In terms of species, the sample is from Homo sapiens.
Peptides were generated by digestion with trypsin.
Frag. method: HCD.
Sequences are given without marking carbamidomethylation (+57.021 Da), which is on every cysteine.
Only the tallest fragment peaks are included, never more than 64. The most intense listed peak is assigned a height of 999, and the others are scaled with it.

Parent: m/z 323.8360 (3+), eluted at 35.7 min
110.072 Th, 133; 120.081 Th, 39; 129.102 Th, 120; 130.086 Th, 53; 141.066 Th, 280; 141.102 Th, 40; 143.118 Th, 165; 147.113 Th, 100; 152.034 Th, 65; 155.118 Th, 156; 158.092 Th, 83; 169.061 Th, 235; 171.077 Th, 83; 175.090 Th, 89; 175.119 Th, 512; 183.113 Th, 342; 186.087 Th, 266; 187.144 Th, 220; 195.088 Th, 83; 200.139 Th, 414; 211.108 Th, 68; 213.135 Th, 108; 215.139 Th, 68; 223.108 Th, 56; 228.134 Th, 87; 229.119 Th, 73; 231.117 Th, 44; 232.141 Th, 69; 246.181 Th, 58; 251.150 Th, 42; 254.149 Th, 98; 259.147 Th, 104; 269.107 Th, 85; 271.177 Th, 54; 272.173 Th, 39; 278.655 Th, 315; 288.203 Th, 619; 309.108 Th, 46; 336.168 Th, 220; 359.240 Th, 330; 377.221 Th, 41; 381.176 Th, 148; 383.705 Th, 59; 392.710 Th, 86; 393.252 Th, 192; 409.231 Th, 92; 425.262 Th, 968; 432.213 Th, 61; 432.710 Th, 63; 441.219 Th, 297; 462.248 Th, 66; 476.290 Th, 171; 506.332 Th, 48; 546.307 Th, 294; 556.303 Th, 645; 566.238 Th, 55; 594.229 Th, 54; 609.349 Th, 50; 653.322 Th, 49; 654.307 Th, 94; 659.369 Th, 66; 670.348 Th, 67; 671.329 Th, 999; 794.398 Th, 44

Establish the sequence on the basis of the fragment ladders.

For precursor m/z 323.8360 and charge 3+: neutral mass 968.486 Da.

The y ladder begins at 19.018 (water plus a proton) and is read from the C-terminus:
y1 175.119: +156.101 = R
y2 288.203: +113.084 = L/I
y3 425.262: +137.059 = H
y4 556.303: +131.041 = M
y5 671.329: +115.026 = tentatively D
MH+ exceeds the last y ion by 298.16, corresponding to unidentified residues

Combined: <gap 298.16><gap 115.026>MHLR. These steps give only the mass of each gap. Leu and Ile weigh the same, so both are written L.

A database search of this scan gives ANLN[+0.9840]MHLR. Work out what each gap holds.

ANL weighs 298.164, for the gap of 298.16.
N[+0.9840] weighs 115.027, for the gap of 115.026.
Its calculated mass is 968.486 Da, and the precursor gives 968.486.

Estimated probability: 99%
Assignments:
175.119  y(1)
288.203  y(2)
425.262  y(3)
213.135  y(3)++
556.303  y(4)
278.655  y(4)++
671.329  y(5)
336.168  y(5)++
392.710  y(6)++
186.087  b(2)
654.307  y(5)-NH3
441.219  y(7)-NH3++
169.061  b(2)-NH3
158.092  a(2)
271.177  a(3)
200.139  int(NL-CO)
228.134  int(NL)
229.119  int(LN[+0.9840])
251.150  int(HL)
269.107  int(MH)
110.072  imm(H)